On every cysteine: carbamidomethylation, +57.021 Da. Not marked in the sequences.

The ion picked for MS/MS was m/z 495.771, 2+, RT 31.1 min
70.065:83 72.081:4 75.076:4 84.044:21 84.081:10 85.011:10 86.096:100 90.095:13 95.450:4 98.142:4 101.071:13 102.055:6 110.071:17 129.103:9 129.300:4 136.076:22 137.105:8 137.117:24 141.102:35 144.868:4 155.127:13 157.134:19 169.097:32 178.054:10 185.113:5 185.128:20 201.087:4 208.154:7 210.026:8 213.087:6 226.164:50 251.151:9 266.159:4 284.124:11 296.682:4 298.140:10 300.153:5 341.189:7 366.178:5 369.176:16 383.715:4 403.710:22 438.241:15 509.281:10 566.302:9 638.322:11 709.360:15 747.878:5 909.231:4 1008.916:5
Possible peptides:
- IAPAEAPDAK[Label:13C(6)15N(2)]: 0.99
Mods: a heavy SILAC label on K10 | Chemical formula: C37[13C]6H71N9[15N]2O15 | Theoretical neutral mass: 989.5273 Da | Matched intensity: 72% | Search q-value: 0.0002 | From protein: Insulin-like growth factor 2 mRNA-binding protein 3 (IGF2BP3, O00425) | Protein positions: 441-450 | Taxon: Homo sapiens | Precursor neutral mass: 989.527 Da | Order taken from the database: I1-A2
Assigned peaks: 86.10 -> imm. L/I | 70.07 -> imm. P | 226.16 -> y2 | 141.10 -> internal AP-CO | 169.10 -> internal AP | 137.12 -> y1-H2O | 403.71 -> y8++ | 84.04 -> imm. E-H2O | 185.13 -> b2 | 157.13 -> a2 | 369.18 -> internal APAE | 709.36 -> y7 | 438.24 -> y4 | 155.13 -> y1 | 638.32 -> y6 | 284.12 -> internal APD | 509.28 -> y5 | 298.14 -> internal PAE | 208.15 -> y2-H2O | 341.19 -> y3 | 213.09 -> internal PD | 102.06 -> imm. E | 201.09 -> internal AE

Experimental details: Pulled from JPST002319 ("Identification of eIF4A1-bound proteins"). Origin (species): Homo sapiens. Recorded for this sample: strain: HEK293; material: cells; extract: streptavidin pulldown; silac mix: light naive cells vs heavy SBP-tagged eIF4A1-expressing cells. Digested with trypsin. Measurements were performed with Q Exactive as the instrument.